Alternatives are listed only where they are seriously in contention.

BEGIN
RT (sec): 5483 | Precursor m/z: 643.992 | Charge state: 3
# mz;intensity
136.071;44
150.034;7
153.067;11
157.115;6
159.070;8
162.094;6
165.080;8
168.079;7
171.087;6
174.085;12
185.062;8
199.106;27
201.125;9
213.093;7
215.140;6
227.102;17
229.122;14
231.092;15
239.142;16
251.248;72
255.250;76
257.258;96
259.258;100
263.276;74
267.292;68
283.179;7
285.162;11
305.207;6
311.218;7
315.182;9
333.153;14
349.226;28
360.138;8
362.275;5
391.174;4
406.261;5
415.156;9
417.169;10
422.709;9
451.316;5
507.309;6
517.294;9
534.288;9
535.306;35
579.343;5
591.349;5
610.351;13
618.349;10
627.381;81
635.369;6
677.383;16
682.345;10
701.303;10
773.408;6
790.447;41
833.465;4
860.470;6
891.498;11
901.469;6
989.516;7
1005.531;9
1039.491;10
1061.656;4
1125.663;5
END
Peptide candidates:
  [TMTpro]-TEM[Oxidation]QDNTYPEILR	confident
Modified residues: a TMTpro tag on the N-terminus and oxidation on M3; Chemical formula: C76[13C]7H133N19[15N]2O29S; Intensity explained: 19%; Cleavages seen: 7 of 12; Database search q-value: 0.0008; Stretches of unproven order: Q4-D5, P9-R13
Fragment assignments:
m/z 406.261: b1
m/z 507.309: a2
m/z 517.294: b2-18
m/z 535.306: b2
m/z 610.351: y5-17
m/z 627.381: y5
m/z 682.345: b3
m/z 773.408: y6-17
m/z 790.447: y6
m/z 891.498: y7
m/z 1005.531: y8

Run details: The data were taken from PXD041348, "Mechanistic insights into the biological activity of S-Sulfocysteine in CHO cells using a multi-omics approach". Material from Cricetulus griseus was analysed. Sample conditions: run type: fraction series; strain: CHO-K1 GS; material: cells; extract: tryptic peptides, high pH reversed-phase fraction; fraction: fraction 1. Proteolysis was carried out with trypsin. Data acquired on timsTOF Pro.